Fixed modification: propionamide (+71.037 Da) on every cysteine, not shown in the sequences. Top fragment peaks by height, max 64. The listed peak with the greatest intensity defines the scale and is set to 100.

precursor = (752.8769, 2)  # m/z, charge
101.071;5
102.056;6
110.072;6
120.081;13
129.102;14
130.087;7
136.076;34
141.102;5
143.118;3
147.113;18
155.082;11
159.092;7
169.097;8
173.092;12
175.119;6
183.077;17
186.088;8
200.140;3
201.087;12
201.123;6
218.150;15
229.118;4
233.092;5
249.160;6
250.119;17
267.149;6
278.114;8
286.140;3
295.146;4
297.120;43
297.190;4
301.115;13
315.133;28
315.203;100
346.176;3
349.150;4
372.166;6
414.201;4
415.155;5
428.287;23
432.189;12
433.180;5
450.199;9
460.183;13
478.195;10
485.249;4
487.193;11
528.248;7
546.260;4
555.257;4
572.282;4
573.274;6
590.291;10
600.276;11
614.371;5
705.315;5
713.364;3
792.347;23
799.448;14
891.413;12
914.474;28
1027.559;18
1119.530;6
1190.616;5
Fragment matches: 147.11 [y1], 218.15 [y2], 315.20 [y3], 428.29 [y4], 614.37 [y5], 799.45 [y7], 914.47 [y8], 1027.56 [y9], 1190.62 [y10], 201.09 [b2], 315.13 [b3], 478.20 [b4], 129.10 [y1-H2O], 130.09 [y1-NH3], 200.14 [y2-H2O], 201.12 [y2-NH3], 297.19 [y3-H2O], 183.08 [b2-H2O], 297.12 [b3-H2O], 460.18 [b4-H2O], 102.06 [a1], 173.09 [a2], 450.20 [a4], 141.10 [int. PA-CO], 169.10 [int. PA], 186.09 [int. AN], 229.12 [int. ID], 250.12 [int. NY-CO], 278.11 [int. NY], 286.14 [int. IDG], 301.12 [int. DGQ], 349.15 [int. ANY], 372.17 [int. GQW], 414.20 [int. IDGQ], 485.25 [int. GQWL], 487.19 [int. DGQW], 101.07 [Q immonium], 136.08 [Y immonium], 159.09 [W immonium]
Possible sequences:
1) EANYIDGQWLPAK (prob. 99%)
Monoisotopic mass: 1503.7358 Da | Error: +2.3 ppm | Bonds covered: 10 of 12 | Measured neutral mass: 1503.739 Da | Order not shown by the fragments: E1-A2, G7-Q8

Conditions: Proteins were subjected to digestion with trypsin. Acquisition was done on Q Exactive.